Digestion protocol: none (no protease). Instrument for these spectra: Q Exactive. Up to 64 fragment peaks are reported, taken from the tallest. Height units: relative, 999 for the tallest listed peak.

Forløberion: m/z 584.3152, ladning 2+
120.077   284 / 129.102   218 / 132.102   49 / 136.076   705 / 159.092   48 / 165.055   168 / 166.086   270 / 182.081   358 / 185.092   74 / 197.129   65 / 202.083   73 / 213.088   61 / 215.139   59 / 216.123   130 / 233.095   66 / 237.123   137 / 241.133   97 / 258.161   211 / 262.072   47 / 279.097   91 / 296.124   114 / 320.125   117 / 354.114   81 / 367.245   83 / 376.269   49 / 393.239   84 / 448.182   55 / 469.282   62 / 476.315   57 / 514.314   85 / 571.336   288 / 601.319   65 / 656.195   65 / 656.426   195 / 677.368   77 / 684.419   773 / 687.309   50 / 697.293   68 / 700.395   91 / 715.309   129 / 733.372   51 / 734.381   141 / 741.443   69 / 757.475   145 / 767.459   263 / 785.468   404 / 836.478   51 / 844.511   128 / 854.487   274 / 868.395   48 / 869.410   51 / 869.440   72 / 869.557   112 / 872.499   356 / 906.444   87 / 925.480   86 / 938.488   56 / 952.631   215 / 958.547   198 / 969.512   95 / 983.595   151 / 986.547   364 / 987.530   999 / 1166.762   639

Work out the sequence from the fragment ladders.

Precursor m/z 584.3152 at 2+ works out to 1166.616 Da neutral mass.

Take a proton (1.007) as the start and read the b series from the N-terminus:
b(n) 367.245: +366.238 = a gap that this step does not resolve
b(n) 514.314: +147.069 = F
b(n) 571.336: +57.022 = G
b(n) 684.419: +113.083 = L/I
b(n) 785.468: +101.049 = T
b(n) 872.499: +87.031 = S
b(n) 986.547: +114.048 = N
From the last b ion to the whole peptide (MH+ - H2O): 163.07 = Y

Result: <366.238>FGLTSNY, incomplete where a mass is shown. Each L may be isoleucine.

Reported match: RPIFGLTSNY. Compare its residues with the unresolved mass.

- RPI: calculated 366.238, observed 366.238
The peptide's calculated mass is 1166.608 Da.

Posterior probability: 99%
Fragment assignments: b6 at 684.419, immonium Y at 136.076, b7 at 785.468, b9 at 986.547, y1 at 182.081, b8 at 872.499, b5 at 571.336, b8-H2O at 854.487, b7-H2O at 767.459, a9 at 958.547, a6 at 656.426, a7 at 757.475, y2 at 296.124, b9-NH3 at 969.512, y2-NH3 at 279.097, b4 at 514.314, b7²⁺ at 393.239, b3 at 367.245